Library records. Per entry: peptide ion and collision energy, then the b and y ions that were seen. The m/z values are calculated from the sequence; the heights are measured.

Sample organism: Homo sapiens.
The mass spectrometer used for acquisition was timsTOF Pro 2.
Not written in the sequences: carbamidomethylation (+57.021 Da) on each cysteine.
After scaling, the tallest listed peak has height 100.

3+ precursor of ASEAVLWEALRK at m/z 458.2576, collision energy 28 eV
288.119,51 "b3"
416.298,72 "y3"
487.335,61 "y4"
507.808,38 "y8++"
543.327,100 "y9++"
616.378,34 "y5"
651.364,55 "y11++"
802.457,30 "y6"
915.541,22 "y7"
1014.609,35 "y8"
1085.647,18 "y9"

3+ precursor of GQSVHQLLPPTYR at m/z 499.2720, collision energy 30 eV
338.182,96 "y2"
372.188,59 "b4"
509.247,69 "b5"
536.283,100 "y4"
633.336,73 "y5"
637.305,71 "b6"
661.349,72 "b12++"
750.389,67 "b7"
859.504,61 "y7"
863.473,42 "b8"

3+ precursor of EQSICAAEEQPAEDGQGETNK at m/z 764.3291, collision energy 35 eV
362.203,100 "y3"
548.267,52 "y5"
573.257,44 "y11++"
689.292,62 "b6"
733.348,40 "y7"
848.374,19 "y8"
917.381,78 "y17++"
977.417,46 "y9"
1018.415,26 "b9"
1145.507,31 "y11"
1146.473,19 "b10"

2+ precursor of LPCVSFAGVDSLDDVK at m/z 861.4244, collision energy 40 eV
361.208,78 "y3"
371.175,67 "b3"
470.243,54 "b4"
476.235,100 "y4"
557.275,36 "b5"
676.351,62 "y6"
775.381,64 "b7"
791.378,45 "y7"
931.471,46 "b9"
947.468,51 "y9"
1018.505,64 "y10"
1046.498,76 "b10"
1165.573,33 "y11"
1252.606,40 "y12"

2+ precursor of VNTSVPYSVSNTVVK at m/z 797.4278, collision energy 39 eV
246.181,33 "y2"
315.166,40 "b3"
402.198,39 "b4"
501.267,100 "b5"
560.340,50 "y5"
598.320,20 "b6"
647.372,35 "y6"
746.441,18 "y7"
761.383,20 "b7"
833.473,37 "y8"
848.415,23 "b8"
947.483,16 "b9"
996.536,39 "y9"
1034.515,21 "b10"
1093.589,64 "y10"
1192.657,10 "y11"
1249.606,15 "b12"
1380.737,17 "y13"

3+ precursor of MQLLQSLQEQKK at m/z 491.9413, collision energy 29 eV
260.106,53 "b2"
373.190,100 "b3"
403.266,56 "y3"
486.274,55 "b4"
494.775,92 "y8++"
532.309,12 "y4"
551.317,51 "y9++"
607.859,60 "y10++"
660.367,57 "y5"
671.888,58 "y11++"
701.365,44 "b6"
773.452,48 "y6"
814.449,21 "b7"
860.484,77 "y7"
988.542,40 "y8"
1101.626,36 "y9"

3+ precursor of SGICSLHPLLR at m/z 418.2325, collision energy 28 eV
318.203,42 "y5++"
374.745,28 "y6++"
401.287,19 "y3"
418.175,16 "b4"
418.261,23 "y7++"
498.276,28 "y8++"
498.340,100 "y4"
554.818,27 "y9++"
635.399,29 "y5"
748.483,16 "y6"
755.350,13 "b7"
835.515,7 "y7"
995.545,7 "y8"

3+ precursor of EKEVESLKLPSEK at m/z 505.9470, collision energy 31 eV
363.187,80 "y3"
387.187,54 "b3"
451.271,8 "y8++"
460.240,60 "y4"
472.258,33 "b8++"
515.793,50 "y9++"
565.327,48 "y10++"
573.324,100 "y5"
629.848,76 "y11++"
693.896,51 "y12++"
701.419,60 "y6"
702.330,56 "b6"
814.503,44 "y7"
815.415,34 "b7"
901.535,30 "y8"
943.509,39 "b8"

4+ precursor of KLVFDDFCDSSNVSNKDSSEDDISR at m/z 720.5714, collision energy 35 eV
341.255,93 "b3"
375.235,31 "y3"
433.226,36 "b7++"
488.323,52 "b4"
490.262,37 "y4"
570.755,36 "b9++"
576.262,39 "y10++"
603.350,40 "b5"
605.289,68 "y5"
614.271,29 "b10++"
633.284,32 "y11++"
676.800,100 "y12++"
714.809,49 "b12++"
718.377,87 "b6"
726.334,31 "y13++"
734.332,58 "y6"
783.356,53 "y14++"
821.364,34 "y7"
826.872,66 "y15++"
865.445,89 "b7"
870.388,42 "y16++"
908.396,32 "y8"
927.901,74 "y17++"
928.928,14 "b16++"
1007.916,28 "y18++"
1023.423,31 "y9"
1025.476,18 "b8"
1081.451,25 "y19++"
1138.964,28 "y20++"
1140.503,18 "b9"
1151.517,31 "y10"
1227.535,29 "b10"
1265.560,31 "y11"
1451.661,29 "y13"

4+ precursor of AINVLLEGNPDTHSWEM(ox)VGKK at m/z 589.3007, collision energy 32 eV
299.171,62 "b3"
332.229,39 "y3"
398.240,58 "b4"
511.324,40 "b5"
609.800,90 "y10++"
624.408,56 "b6"
667.314,62 "y11++"
707.376,19 "y6"
715.840,100 "y12++"
801.372,43 "y14++"
810.472,63 "b8"
865.894,44 "y15++"
893.455,30 "y7"
922.436,41 "y16++"
978.978,61 "y17++"
980.487,20 "y8"
1136.595,9 "b11"

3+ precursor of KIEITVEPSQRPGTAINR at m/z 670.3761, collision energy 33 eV
371.229,28 "b3"
484.313,39 "b4"
598.828,100 "y11++"
663.350,39 "y12++"
763.408,24 "y14++"
813.472,33 "b7"
819.950,20 "y15++"
884.471,32 "y16++"
941.013,31 "y17++"

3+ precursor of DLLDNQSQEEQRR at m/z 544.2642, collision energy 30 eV
229.118,11 "b2"
423.215,12 "y6++"
459.279,10 "y3"
466.731,17 "y7++"
530.760,10 "y8++"
571.272,13 "b5"
587.782,39 "y9++"
588.321,17 "y4"
645.295,100 "y10++"
701.837,71 "y11++"
845.422,8 "y6"